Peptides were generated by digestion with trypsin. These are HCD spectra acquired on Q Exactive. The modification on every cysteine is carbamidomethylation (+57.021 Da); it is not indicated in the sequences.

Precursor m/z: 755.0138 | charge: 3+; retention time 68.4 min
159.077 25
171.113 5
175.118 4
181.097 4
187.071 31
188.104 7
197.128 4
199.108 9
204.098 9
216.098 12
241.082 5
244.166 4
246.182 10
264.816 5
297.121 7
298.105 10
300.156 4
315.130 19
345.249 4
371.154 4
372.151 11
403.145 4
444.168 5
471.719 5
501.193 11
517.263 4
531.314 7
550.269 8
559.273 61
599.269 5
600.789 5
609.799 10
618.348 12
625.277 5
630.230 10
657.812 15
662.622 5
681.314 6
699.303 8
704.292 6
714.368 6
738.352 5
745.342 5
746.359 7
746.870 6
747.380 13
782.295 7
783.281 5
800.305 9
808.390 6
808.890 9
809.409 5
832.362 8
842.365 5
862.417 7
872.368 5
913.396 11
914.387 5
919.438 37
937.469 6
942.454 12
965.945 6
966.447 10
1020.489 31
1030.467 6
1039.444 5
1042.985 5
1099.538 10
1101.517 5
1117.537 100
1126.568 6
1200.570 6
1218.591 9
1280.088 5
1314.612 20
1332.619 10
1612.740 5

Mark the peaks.
246.18 is y2, 345.25 is y3, 531.31 is y5, 618.35 is y6, 747.38 is y7, 862.42 is y8, 919.44 is y9, 1020.49 is y10, 1117.54 is y11, 559.27 is y11(2+), 1218.59 is y12, 609.80 is y12(2+), 1332.62 is y13, 187.07 is b2, 315.13 is b3, 372.15 is b4, 501.19 is b5, 630.23 is b6, 1099.54 is y11-H2O, 550.27 is y11-H2O(2+), 1200.57 is y12-H2O, 600.79 is y12-H2O(2+), 1314.61 is y13-H2O, 657.81 is y13-H2O(2+), 808.39 is y16-H2O(2+), 808.89 is y16-NH3(2+), 965.95 is y19-H2O(2+), 966.45 is y19-NH3(2+), 1030.47 is y20-NH3(2+), 297.12 is b3-H2O, 298.11 is b3-NH3, 800.31 is b8-H2O, 913.40 is b9-H2O, 159.08 is a2, 171.11 is TP-CO internal, 181.10 is TP-H2O internal, 188.10 is NT-CO internal, 199.11 is TP internal, 216.10 is NT internal, 300.16 is TPT internal, 371.15 is PTGD internal, 403.15 is GEES internal

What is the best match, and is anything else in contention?
DAQGEESTINTPTGDESGEVVK
Posterior probability: 99%
Runners-up: none close

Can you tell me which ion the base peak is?
Peak m/z 1117.537 -> y11: the last 11 residues (PTGDESGEVVK), charge 1+.

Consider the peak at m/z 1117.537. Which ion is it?
The ion y11 gives the peak at m/z 1117.537; it corresponds to the last 11 residues (PTGDESGEVVK), charge 1+.